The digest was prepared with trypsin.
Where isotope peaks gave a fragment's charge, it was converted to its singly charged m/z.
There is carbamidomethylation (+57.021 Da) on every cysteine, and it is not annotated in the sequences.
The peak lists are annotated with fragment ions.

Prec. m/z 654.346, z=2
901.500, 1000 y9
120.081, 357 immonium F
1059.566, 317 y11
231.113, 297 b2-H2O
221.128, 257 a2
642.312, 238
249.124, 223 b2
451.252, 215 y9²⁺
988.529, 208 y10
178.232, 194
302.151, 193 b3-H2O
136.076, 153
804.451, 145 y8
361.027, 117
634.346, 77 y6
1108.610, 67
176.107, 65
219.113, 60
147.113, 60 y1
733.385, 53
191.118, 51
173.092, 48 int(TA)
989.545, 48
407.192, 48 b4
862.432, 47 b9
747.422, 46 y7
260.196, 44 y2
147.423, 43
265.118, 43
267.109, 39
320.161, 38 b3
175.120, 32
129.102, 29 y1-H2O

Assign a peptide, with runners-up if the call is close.
FTASPGLSTADLK
Confidence in the match: 0.99

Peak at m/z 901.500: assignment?
Peak at m/z 901.500, assigned y9: the last 9 residues (PGLSTADLK), charge 1+.